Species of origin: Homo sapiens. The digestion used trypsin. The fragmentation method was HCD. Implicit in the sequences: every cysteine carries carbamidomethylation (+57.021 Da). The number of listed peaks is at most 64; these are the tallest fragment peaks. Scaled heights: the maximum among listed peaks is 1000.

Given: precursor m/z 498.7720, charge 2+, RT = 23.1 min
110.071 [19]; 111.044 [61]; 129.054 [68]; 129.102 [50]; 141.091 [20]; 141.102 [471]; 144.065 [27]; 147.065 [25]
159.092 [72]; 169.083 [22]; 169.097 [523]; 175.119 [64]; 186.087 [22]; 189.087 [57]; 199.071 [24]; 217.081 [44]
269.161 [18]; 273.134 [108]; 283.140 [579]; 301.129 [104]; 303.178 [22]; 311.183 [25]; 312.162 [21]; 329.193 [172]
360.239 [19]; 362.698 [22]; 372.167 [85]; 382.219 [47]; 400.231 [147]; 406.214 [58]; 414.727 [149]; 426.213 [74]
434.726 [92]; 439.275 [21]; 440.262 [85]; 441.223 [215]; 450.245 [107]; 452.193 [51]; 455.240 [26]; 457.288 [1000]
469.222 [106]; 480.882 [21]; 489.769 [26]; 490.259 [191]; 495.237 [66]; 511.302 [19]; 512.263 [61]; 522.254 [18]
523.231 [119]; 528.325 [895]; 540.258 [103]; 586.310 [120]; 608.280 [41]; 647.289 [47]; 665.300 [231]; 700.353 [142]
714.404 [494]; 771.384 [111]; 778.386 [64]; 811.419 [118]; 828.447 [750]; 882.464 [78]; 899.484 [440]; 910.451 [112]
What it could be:
- PANWAPGRK (high)
PTMs: none
Chemical formula: C45H69N15O11
Error: -0.7 ppm
Matched intensity: 78%
Bonds covered: 6 of 8
Protein: Bifunctional polynucleotide phosphatase/kinase (PNKP, Q96T60)
Residues: 294-302
Taxon: Homo sapiens
Neutral mass: 995.529 Da
Order not fixed by the main ion series: G7-K9
Marked peaks: 360.239 [y3], 457.288 [y4], 528.325 [y5], 714.404 [y6], 828.447 [y7], 414.727 [y7++], 899.484 [y8], 450.245 [y8++], 169.097 [b2], 283.140 [b3], 469.222 [b4], 540.258 [b5], 129.102 [y1-H2O], 439.275 [y4-H2O], 440.262 [y4-NH3], 511.302 [y5-NH3], 811.419 [y7-NH3], 406.214 [y7-NH3++], 882.464 [y8-NH3], 452.193 [b4-NH3], 523.231 [b5-NH3], 141.102 [a2], 441.223 [a4], 512.263 [a5], 489.769 [precursor-H2O++], 490.259 [precursor-NH3++], 186.087 [internal-AN], 273.134 [internal-NW-CO], 301.129 [internal-NW], 311.183 [internal-PGR], 372.167 [internal-ANW], 382.219 [internal-APGR], 159.092 [imm. W]